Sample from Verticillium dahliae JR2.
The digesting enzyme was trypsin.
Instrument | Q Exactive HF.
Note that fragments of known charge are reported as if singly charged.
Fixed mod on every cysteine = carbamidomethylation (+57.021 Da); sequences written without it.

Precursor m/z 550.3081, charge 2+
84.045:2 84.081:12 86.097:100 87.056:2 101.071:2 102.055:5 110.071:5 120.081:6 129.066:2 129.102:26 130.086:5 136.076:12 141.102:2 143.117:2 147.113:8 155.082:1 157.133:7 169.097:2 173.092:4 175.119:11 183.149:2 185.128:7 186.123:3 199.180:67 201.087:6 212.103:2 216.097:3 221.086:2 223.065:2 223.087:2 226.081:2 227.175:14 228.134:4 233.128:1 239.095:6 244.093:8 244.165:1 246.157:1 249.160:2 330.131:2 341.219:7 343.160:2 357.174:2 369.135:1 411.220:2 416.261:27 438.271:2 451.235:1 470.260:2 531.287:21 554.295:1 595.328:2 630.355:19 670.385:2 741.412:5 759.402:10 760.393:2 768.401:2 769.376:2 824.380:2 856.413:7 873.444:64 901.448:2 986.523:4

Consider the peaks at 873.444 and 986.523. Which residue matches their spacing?
With a residue mass of 113.084, leucine or isoleucine (L/I) matches the gap of 113.079.

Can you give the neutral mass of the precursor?
Neutral mass = 2 × (m/z − 1.00728) = 1098.602 Da.

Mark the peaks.
175.119 y1, 246.157 y2, 416.261 y4, 531.287 y5, 630.355 y6, 759.402 y7, 873.444 y8, 986.523 y9, 227.175 b2, 341.219 b3, 470.260 b4, 856.413 y8-NH3, 199.180 a2, 157.133 int IA-CO, 185.128 int IA, 216.097 int NE-CO, 226.081 int NE-H2O, 228.134 int IN, 244.093 int NE, 343.160 int NEV, 357.174 int INE, 84.045 immonium E-H2O, 86.097 immonium L/I, 87.056 immonium N, 102.055 immonium E

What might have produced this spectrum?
{"IINEVDGIAR": "99%"}

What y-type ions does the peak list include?
y1, y2, y4, y5, y6, y7, y8 and y9.

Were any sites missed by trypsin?
None present.